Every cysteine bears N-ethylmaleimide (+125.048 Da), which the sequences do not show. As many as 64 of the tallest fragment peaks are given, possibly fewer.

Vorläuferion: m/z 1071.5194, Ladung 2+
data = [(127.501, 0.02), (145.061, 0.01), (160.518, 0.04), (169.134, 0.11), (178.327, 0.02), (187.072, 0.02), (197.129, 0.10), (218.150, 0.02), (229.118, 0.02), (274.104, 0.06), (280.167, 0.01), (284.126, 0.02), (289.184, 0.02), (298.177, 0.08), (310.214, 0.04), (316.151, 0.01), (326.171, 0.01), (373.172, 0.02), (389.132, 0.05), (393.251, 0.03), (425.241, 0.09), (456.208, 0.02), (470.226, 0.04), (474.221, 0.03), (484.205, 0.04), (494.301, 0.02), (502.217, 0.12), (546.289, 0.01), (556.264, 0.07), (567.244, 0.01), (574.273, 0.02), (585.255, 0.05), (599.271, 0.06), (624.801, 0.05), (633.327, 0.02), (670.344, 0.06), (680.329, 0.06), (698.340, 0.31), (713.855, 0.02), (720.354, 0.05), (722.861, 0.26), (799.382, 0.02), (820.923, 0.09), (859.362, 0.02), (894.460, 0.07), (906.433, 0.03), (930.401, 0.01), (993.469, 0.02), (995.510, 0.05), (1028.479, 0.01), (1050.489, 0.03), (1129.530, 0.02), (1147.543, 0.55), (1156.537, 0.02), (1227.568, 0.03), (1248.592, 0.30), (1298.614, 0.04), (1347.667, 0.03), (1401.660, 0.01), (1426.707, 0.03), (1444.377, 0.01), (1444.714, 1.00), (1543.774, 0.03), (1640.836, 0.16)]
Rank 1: LDSGEPVPVTPGSWSSEQAAK (0.99)
Mods: none; Calculated monoisotopic mass: 2141.0277 Da; Matched intensity: 88%; Measured neutral mass: 2141.024 Da
Assigned peaks:
1444.714 y14
1147.543 y11
698.340 b7
1248.592 y12
722.861 y14^2
1640.836 y16
502.217 b5
169.134 int(PV-CO)
197.129 int(PV)
820.923 y16^2
298.177 int(PVT)
894.460 b9
599.271 b6
670.344 a7
680.329 b7-H2O
274.104 int(SGE)
389.132 int(DSGE)
995.510 b10
624.801 y12^2
720.354 y7
484.205 b5-H2O
906.433 y8
393.251 int(PVPV)
1050.489 y10
474.221 a5
1426.707 y14-H2O
1347.667 y13
1543.774 y15
494.301 int(PVPVT)
574.273 y11^2
633.327 y6
713.855 y14-H2O^2
229.118 b2
1129.530 y11-H2O
284.126 int(GEP)
218.150 y2
289.184 y3
187.072 int(GE)
373.172 b4
993.469 y9
326.171 int(EPV)
546.289 y5
316.151 b3
280.167 int(PVT-H2O)
145.061 int(SG)

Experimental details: Species in the dataset: Yarrowia lipolytica and Rhodotorula toruloides. The sample: strain: IFO0880; material: cells; method: label-free data-dependent acquisition, Orbitrap Fusion Lumos. Enzymatic digestion was performed using trypsin. The fragments were produced by HCD.